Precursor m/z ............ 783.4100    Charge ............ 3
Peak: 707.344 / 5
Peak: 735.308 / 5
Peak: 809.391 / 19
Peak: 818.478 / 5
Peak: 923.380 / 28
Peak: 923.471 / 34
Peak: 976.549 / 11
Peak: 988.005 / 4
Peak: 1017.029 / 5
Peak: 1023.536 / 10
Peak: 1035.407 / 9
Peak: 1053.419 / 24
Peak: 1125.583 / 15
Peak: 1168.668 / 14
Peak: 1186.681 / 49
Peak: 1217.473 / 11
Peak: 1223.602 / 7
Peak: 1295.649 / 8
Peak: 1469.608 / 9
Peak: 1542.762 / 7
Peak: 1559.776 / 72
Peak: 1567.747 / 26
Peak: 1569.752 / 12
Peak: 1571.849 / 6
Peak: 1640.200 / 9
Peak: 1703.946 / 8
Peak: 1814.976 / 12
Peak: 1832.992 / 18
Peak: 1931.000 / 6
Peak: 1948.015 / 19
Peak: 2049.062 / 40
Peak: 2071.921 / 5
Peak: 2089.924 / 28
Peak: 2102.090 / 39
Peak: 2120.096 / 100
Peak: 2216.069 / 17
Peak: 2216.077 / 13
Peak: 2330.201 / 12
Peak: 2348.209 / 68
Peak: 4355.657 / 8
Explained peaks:
- 818.478: y_7
- 976.549: y_9
- 1186.681: y_11
- 1703.946: y_15
- 1832.992: y_16
- 1948.015: y_17
- 2049.062: y_18
- 2120.096: y_19
- 1168.668: y_11-H2O
- 1814.976: y_16-H2O
- 1931.000: y_17-NH3
- 2102.090: y_19-H2O
- 1569.752: b_15-H2O
- 2348.209: precursor
Leading candidate: DIATDEFNQKPIGTGPFKLEK
Match probability: 90%
Theoretical neutral mass: 2347.2060 Da | Precursor mass error: +0.9 ppm | Matched intensity: 50% | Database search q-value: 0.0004 | Protein match: ABC-type transport system, oligopeptide-family extracellular solute-binding protein (oppA, Q18A51) | Observed mass: 2347.208 Da | Residues whose order the peaks leave open: D1-I2, F7-K10, P11-I12, G13-T14, G15-K21

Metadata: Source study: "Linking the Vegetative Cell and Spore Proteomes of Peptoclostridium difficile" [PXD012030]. The analysed material came from Clostridioides difficile 630. The peptides result from digestion with trypsin.